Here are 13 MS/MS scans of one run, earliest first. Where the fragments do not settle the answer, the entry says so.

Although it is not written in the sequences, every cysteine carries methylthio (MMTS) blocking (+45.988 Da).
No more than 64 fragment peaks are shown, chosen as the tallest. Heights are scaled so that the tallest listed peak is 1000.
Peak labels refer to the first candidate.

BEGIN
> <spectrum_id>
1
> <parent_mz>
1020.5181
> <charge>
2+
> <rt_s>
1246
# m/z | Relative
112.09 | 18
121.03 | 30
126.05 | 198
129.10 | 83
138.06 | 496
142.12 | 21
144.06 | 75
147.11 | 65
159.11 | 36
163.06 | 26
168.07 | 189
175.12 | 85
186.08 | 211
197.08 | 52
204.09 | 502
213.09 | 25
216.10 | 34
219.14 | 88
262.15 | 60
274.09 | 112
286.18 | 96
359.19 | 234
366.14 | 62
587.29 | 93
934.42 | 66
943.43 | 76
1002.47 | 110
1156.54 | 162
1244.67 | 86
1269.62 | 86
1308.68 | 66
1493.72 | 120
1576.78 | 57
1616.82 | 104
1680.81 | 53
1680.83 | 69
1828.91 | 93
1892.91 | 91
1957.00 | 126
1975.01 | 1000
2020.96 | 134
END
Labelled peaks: {"147.11": "y1 +K", "359.19": "y3 +PD", "587.29": "y5 +PM", "943.43": "y9", "1156.54": "y11 +GR", "1269.62": "y12 +L", "1493.72": "y14 +SH", "286.18": "b3 +SVV", "1308.68": "b12", "1680.83": "b16", "1892.91": "b18 +PD", "129.10": "y1-18", "1244.67": "b12-64", "1616.82": "b16-64", "1828.91": "b18-64", "159.11": "a2", "112.09": "imm R-17"}
Peptide: SVVLM[+15.9949]SHLGRPDGSPMPDK with an M+1 precursor
P(correct): 99%
Mods: oxidation on M5
Matched intensity: 29%
Bond coverage: 9 of 18
Neutral mass: 2039.022 Da (M+1 peak)

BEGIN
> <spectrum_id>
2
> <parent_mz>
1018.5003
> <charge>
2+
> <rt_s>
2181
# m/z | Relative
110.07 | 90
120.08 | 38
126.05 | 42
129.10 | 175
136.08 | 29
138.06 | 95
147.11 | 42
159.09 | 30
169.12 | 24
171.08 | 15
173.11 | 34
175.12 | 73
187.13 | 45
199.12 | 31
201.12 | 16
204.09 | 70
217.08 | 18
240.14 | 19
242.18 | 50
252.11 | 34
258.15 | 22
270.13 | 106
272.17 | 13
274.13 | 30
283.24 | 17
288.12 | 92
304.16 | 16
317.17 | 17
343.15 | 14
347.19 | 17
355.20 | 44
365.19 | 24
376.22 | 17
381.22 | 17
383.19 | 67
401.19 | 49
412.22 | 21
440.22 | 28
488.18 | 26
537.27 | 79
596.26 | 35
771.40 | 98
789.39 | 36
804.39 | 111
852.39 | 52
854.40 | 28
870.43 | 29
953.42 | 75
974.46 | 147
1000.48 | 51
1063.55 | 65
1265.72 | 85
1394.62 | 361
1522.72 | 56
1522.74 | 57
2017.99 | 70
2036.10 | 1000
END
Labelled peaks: {"147.11": "y1 +K", "376.22": "y3 +TQ", "596.26": "y5 +AC", "953.42": "y9", "1394.62": "y13", "1522.72": "y14 +K", "288.12": "b3 +EGT", "258.15": "y2-17", "383.19": "b4-18"}
Peptide: EGTLLKPNMVTAGQACTQK
P(correct): 90%
Mods: only the fixed ones
Matched intensity: 19%
Bond coverage: 7 of 18
From protein: Fructose-bisphosphate aldolase (EOD39_18694, A0A444V081)
Neutral mass: 2034.986 Da
Cleavage: one end was not made by the enzyme

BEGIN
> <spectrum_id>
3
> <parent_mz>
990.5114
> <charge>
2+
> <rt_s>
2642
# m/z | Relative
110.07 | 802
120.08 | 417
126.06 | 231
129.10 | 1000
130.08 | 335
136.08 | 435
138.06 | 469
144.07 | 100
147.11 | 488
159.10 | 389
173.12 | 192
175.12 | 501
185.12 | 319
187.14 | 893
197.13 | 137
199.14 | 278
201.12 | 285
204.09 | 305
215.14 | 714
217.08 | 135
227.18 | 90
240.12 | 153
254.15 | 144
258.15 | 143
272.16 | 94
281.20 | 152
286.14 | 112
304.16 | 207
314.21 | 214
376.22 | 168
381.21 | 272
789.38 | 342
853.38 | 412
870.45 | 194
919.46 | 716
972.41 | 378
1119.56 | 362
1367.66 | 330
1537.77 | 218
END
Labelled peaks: {"147.11": "y1 +K", "376.22": "y3 +TQ", "919.46": "y8", "1367.66": "y12", "1537.77": "y14 +GL", "215.14": "b2 +TI", "314.21": "b3 +V", "258.15": "y2-17", "197.13": "b2-18", "286.14": "VEG internal", "136.08": "imm Y"}
Peptide: TIVEGLM[+15.9949]TTVHAYTATQK
P(correct): 90%
Mods: oxidation on M7
Matched intensity: 28%
Bond coverage: 7 of 17
Neutral mass: 1979.008 Da
Cleavage: one end was not made by the enzyme

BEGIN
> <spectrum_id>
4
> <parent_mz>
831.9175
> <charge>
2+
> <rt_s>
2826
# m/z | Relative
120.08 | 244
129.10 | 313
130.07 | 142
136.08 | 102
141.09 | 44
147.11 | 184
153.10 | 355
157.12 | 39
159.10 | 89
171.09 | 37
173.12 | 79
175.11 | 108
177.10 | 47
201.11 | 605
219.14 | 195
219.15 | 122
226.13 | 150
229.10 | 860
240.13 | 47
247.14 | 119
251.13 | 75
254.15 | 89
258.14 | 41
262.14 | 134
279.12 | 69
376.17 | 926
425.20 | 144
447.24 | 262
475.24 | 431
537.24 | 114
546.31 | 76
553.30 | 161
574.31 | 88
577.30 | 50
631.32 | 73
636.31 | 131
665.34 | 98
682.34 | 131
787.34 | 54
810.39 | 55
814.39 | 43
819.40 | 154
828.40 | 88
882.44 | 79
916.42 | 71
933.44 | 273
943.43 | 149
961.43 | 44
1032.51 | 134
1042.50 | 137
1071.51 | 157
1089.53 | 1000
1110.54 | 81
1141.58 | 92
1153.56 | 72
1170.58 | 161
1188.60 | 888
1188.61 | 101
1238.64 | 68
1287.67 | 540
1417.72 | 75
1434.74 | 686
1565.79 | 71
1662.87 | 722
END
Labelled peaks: {"147.11": "y1 +K", "262.14": "y2 +D", "425.20": "y3 +Y", "553.30": "y4 +K", "682.34": "y5 +E", "819.40": "y6 +H", "933.44": "y7 +N", "1032.51": "y8 +V", "1089.53": "y9 +G", "1188.60": "y10 +V", "1287.67": "y11 +V", "1434.74": "y12 +F", "1565.79": "y13 +M", "229.10": "b2 +PM", "376.17": "b3 +F", "475.24": "b4 +V", "574.31": "b5 +V", "631.32": "b6 +G", "1110.54": "b10", "1238.64": "b11 +K", "916.42": "y7-17", "1071.51": "y9-18", "1417.72": "y12-17", "201.11": "a2", "447.24": "a4", "546.31": "a5", "219.15": "FV-28 internal", "240.13": "EK-18 internal", "247.14": "FV internal", "258.14": "EK internal", "279.12": "MF internal", "120.08": "imm F", "136.08": "imm Y"}
Peptide: PMFVVGVNHEKYDK
P(correct): 99%
Mods: none
Matched intensity: 70%
Bond coverage: 13 of 13
Neutral mass: 1661.820 Da
Cleavage: one end was not made by the enzyme

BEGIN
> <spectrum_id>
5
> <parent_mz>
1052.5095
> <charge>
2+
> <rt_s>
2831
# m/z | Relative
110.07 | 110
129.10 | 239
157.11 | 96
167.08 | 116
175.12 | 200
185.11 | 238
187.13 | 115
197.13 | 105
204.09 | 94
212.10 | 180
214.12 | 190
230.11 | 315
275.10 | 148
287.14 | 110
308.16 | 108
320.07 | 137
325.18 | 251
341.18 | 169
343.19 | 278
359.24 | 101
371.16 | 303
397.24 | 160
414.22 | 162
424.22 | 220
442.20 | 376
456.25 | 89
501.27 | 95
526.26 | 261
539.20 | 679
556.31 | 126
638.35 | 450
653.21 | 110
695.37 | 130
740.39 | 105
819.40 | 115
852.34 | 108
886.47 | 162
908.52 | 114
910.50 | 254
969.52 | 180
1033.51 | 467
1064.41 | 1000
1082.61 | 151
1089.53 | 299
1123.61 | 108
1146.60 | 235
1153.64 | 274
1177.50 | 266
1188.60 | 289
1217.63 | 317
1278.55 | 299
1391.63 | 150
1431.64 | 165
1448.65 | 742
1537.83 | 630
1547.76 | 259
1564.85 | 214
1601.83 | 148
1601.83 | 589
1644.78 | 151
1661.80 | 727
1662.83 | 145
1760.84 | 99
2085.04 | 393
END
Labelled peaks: {"819.40": "y6", "1089.53": "y9 +GVN", "1188.60": "y10 +V", "1662.83": "y14", "371.16": "b4", "442.20": "b5 +A", "1661.80": "b16-18", "110.07": "imm H"}
Peptide: PSADAPMFVVGVNHEKYDK
P(correct): 65%
Neutral mass: 2103.004 Da

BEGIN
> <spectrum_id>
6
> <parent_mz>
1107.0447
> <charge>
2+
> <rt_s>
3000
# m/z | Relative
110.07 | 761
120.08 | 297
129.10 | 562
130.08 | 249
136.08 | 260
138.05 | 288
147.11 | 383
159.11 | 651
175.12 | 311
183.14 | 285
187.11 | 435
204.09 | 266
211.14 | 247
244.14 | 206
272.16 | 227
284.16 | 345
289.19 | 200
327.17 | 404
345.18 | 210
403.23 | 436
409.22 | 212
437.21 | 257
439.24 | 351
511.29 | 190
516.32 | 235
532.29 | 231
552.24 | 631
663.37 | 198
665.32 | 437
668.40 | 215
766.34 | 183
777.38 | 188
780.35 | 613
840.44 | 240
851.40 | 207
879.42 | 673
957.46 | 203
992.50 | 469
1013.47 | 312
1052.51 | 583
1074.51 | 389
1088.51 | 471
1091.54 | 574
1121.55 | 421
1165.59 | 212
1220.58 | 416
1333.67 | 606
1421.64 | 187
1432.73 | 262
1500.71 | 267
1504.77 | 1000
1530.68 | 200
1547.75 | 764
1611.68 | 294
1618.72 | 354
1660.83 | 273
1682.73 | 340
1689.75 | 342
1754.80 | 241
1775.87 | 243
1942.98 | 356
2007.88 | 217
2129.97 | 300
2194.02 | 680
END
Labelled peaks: {"289.19": "y3 +AAK", "403.23": "y4 +N", "516.32": "y5 +I", "663.37": "y6 +F", "1091.54": "y10", "1220.58": "y11 +E", "1333.67": "y12 +L", "1432.73": "y13 +V", "1547.75": "y14 +D", "1660.83": "y15 +I", "1775.87": "y16 +N[+0.9840]", "437.21": "b4", "552.24": "b5 +N[+0.9840]", "665.32": "b6 +I", "780.35": "b7 +D", "879.42": "b8 +V", "992.50": "b9 +L", "1121.55": "b10 +E", "1421.64": "b13 +GNE", "1074.51": "y10-17", "272.16": "a3", "409.22": "a4", "110.07": "imm H", "120.08": "imm F"}
Peptide: LGEHN[+0.9840]IDVLEGNEQFINAAK with an M+1 precursor
P(correct): 90%
Mods: deamidation on N5
Matched intensity: 42%
Bond coverage: 12 of 19
From protein: Trypsin (P00761)
Neutral mass: 2212.075 Da (M+1 peak)

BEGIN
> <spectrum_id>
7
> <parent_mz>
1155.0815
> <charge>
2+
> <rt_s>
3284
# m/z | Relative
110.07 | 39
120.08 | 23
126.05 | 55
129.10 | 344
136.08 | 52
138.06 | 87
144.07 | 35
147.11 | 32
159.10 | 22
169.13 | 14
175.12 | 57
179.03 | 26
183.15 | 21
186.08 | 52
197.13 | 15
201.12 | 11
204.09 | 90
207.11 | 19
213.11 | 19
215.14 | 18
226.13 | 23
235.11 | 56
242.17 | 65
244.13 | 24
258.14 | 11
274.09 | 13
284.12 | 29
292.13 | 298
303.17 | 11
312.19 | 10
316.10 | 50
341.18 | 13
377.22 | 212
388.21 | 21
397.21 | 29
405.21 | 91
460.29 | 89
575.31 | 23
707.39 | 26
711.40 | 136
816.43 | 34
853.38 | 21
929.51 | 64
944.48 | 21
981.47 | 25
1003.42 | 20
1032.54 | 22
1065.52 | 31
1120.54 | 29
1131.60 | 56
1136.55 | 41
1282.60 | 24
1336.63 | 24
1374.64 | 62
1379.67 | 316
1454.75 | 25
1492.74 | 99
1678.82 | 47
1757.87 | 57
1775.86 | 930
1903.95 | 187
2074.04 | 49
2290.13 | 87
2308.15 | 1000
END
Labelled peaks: {"175.12": "y1 +R", "460.29": "y4 +TIA", "575.31": "y5 +D", "1282.60": "y11", "1379.67": "y12 +P", "1492.74": "y13 +L", "1678.82": "y15 +GE", "1775.86": "y16 +P", "1903.95": "y17 +K", "2074.04": "y19 +GL", "235.11": "b2 +YA", "292.13": "b3 +G", "405.21": "b4 +L", "816.43": "b8", "929.51": "b9 +L", "1757.87": "y16-18", "207.11": "a2", "377.22": "a4", "197.13": "TI-18 internal", "201.12": "SL internal", "215.14": "TI internal", "244.13": "KD internal", "284.12": "PGE internal", "312.19": "LPT internal", "397.21": "PGEL internal", "136.08": "imm Y"}
Peptide: YAGLKPGELPTCESLKDTIAR with an M+1 precursor
P(correct): 99%
Mods: only the fixed ones
Matched intensity: 51%
Bond coverage: 11 of 20
Neutral mass: 2308.148 Da (M+1 peak)

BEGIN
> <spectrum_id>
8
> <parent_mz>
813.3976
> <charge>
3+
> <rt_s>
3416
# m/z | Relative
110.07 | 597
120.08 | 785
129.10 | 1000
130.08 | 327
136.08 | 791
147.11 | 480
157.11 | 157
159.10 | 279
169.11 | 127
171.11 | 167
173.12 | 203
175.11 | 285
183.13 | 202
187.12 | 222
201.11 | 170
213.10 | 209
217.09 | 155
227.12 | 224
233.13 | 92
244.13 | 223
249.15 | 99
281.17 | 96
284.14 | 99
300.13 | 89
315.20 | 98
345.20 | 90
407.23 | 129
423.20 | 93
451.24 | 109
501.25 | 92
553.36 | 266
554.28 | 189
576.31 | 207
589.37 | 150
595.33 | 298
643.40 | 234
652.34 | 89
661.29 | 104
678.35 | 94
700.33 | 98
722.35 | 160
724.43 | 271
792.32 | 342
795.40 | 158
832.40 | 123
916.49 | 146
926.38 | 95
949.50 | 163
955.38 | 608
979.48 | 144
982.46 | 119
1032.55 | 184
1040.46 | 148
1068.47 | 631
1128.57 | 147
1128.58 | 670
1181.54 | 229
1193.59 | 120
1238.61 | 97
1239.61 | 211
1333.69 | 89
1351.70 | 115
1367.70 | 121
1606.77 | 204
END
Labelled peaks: {"407.23": "y3 +PYK", "916.49": "y7", "1128.57": "y9 +PD", "792.32": "b8", "955.38": "b9 +Y", "1068.47": "b10 +L", "1181.54": "b11 +I", "1238.61": "y10-18", "1239.61": "y10-17", "1351.70": "y11-18", "1040.46": "a10", "722.35": "PDSFFK internal", "120.08": "imm F", "136.08": "imm Y"}
Peptide: KGGDSSEMYLIQPDSFFKPYK with an M+1 precursor
P(correct): 90%
Mods: none
Matched intensity: 31%
Bond coverage: 7 of 20
From protein: Fibrinogen beta chain (EOD39_15608, A0A444UCL7)
Neutral mass: 2437.171 Da (M+1 peak)

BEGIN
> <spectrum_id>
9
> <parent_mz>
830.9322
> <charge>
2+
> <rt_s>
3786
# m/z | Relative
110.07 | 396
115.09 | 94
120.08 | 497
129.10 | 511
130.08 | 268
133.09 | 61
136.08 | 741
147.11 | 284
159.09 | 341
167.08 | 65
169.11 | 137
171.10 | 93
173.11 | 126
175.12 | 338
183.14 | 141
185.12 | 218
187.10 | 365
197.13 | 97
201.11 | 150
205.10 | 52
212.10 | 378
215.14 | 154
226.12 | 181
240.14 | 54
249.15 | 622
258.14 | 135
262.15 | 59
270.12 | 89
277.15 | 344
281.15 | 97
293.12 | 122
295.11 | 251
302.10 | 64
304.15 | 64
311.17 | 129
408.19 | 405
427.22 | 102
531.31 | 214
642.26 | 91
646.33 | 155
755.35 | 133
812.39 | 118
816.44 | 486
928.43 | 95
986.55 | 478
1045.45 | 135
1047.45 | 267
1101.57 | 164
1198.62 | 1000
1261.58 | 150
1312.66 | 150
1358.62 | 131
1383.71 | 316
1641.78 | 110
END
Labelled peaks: {"175.12": "y1 +R", "531.31": "y4 +WIG", "646.33": "y5 +D", "816.44": "y7 +AV", "986.55": "y9 +GI", "1101.57": "y10 +D", "1198.62": "y11 +P", "1312.66": "y12 +N", "1383.71": "y13 +A", "277.15": "b2 +YI", "136.08": "imm Y"}
Peptide: YIANPDGIAVDWIGR with an M+1 precursor
P(correct): 99%
Mods: none
Matched intensity: 35%
Bond coverage: 9 of 14
Neutral mass: 1659.850 Da (M+1 peak)

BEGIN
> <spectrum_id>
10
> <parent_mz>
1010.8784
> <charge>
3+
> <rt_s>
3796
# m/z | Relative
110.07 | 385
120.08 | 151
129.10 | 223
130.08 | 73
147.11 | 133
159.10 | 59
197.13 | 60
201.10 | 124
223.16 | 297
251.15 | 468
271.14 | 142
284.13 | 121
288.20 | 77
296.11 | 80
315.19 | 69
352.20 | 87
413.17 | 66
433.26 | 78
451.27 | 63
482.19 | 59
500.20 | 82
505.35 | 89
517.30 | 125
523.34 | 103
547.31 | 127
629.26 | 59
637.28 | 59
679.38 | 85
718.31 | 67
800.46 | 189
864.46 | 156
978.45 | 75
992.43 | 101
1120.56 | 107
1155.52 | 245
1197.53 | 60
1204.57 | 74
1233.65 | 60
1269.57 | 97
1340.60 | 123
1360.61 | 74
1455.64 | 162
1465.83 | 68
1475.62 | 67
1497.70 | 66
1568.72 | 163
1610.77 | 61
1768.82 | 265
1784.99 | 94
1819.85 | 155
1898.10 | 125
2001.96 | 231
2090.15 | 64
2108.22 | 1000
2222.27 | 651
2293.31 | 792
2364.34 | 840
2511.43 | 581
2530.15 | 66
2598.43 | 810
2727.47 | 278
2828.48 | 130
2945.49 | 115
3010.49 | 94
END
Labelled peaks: {"288.20": "y2 +IR", "800.46": "y7", "1465.83": "y14", "1784.99": "y16 +YR", "1898.10": "y17 +L", "2108.22": "y19 +PI", "2222.27": "y20 +N", "2293.31": "y21 +A", "2364.34": "y22 +A", "2511.43": "y23 +F", "2598.43": "y24 +S", "2727.47": "y25 +E", "284.13": "b3-18", "413.17": "b4-18", "500.20": "b5-18", "718.31": "b7-18", "197.13": "PV internal", "433.26": "LYR internal", "120.08": "imm F"}
Peptide: EATESFAANPILYRPVAVALDTKGPEIR with an M+2 precursor
P(correct): 90%
Mods: none
Matched intensity: 52%
Bond coverage: 12 of 27
Neutral mass: 3029.613 Da (M+2 peak)

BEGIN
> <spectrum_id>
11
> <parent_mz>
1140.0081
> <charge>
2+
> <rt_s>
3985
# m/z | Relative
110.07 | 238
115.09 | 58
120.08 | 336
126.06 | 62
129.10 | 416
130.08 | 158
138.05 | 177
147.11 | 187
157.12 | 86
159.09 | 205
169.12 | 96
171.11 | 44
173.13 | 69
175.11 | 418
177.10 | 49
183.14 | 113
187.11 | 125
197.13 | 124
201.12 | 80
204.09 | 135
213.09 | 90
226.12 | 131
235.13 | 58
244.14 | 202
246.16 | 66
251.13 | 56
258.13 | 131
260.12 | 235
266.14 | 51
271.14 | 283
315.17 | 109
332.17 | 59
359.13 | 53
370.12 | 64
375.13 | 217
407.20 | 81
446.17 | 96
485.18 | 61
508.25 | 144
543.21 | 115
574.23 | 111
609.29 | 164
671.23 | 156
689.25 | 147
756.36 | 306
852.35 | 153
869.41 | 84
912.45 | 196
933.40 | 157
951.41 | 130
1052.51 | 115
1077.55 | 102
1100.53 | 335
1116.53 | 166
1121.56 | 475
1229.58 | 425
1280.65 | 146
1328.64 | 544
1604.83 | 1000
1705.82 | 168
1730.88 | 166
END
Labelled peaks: {"147.11": "y1 +K", "407.20": "y3 +ME", "508.25": "y4 +T", "609.29": "y5 +T", "756.36": "y6 +F", "912.45": "y8 +GV", "1100.53": "y10 +ST", "1229.58": "y11 +E", "1328.64": "y12 +V", "1705.82": "y15 +DYV", "375.13": "b3 +W[+15.9949]GD", "446.17": "b4 +A", "574.23": "b6 +GA", "689.25": "b7 +D", "485.18": "b5-18", "671.23": "b7-18", "120.08": "imm F", "159.09": "imm W"}
Peptide: W[+15.9949]GDAGADYVVESTGVFTTMEK
P(correct): 70%
Neutral mass: 2278.002 Da

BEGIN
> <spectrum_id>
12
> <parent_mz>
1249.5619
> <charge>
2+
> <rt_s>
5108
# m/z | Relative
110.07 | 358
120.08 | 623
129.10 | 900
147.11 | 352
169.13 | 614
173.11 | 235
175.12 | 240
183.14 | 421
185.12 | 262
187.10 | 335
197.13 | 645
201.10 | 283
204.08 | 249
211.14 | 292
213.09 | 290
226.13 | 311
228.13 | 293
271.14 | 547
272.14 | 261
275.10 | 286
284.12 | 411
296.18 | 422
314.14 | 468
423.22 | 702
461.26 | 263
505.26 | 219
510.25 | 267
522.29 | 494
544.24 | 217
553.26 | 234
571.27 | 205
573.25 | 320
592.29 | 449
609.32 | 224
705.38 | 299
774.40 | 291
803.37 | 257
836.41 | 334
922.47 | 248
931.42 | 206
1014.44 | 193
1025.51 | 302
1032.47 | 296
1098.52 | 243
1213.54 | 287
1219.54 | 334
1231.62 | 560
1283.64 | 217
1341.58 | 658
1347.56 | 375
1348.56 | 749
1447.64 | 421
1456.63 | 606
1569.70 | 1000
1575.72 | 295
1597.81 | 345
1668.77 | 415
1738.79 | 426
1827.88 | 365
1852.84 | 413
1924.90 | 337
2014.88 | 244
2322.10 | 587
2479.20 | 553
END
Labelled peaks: {"147.11": "y1 +K", "505.26": "y5", "592.29": "y6 +S", "705.38": "y7 +L", "836.41": "y8 +M", "1098.52": "y10 +CI", "1213.54": "y11 +D", "1341.58": "y13 +GA", "1456.63": "y14 +D", "1569.70": "y15 +L", "1668.77": "y16 +V", "1924.90": "y19 +ANA", "573.25": "b6"}
Peptide: AEASDVANAVLDGADCIMLSGETAK with an M+1 precursor
P(correct): 90%
Alternatives: AEASDVAN[+0.9840]AVLDGADCIMLSGETAK (confidence 10%)
Deamidation and a 13C precursor both add about 1 Da.
Mods: only the fixed ones
Matched intensity: 22%
Bond coverage: 12 of 24
Neutral mass: 2497.109 Da (M+1 peak)

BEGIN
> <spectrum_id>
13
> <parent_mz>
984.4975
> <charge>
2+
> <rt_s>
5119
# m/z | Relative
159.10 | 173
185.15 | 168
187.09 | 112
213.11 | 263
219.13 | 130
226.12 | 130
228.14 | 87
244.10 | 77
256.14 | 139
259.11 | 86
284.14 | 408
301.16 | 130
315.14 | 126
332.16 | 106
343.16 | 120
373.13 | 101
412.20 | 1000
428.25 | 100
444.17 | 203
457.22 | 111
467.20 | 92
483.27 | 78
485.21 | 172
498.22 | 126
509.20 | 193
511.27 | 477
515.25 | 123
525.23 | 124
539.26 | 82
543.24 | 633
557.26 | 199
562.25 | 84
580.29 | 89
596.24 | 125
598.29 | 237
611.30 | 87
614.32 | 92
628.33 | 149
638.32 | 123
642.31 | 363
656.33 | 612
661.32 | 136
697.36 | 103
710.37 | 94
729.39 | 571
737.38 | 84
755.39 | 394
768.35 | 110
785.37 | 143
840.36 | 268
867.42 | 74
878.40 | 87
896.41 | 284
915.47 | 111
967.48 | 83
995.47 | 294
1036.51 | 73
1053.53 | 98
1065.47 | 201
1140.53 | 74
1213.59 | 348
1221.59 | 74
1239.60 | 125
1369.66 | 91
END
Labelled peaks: {"219.13": "y2 +SL", "729.39": "y6", "915.47": "y7 +W", "1213.59": "y10 +PNS", "656.33": "b7", "755.39": "b8 +V", "1053.53": "b11 +PNS", "1239.60": "b12 +W", "428.25": "y4-18", "638.32": "b7-18", "737.38": "b8-18", "1221.59": "b12-18", "628.33": "a7", "244.10": "GGE internal", "373.13": "GGEE internal", "412.20": "PWQ internal", "485.21": "PNSW internal", "598.29": "PWQVS internal", "768.35": "PNSWPW internal"}
Peptide: IVGGEEAVPNSWPWQVSL
P(correct): 90%
Mods: none
Matched intensity: 39%
Bond coverage: 5 of 17
Neutral mass: 1966.980 Da
Cleavage: one end was not made by the enzyme

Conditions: The sample is from Acipenser baerii. Sample conditions: material: seminal plasma; treatment: LH-RH injection. Protease used: trypsin. Recorded on Orbitrap Exploris 480.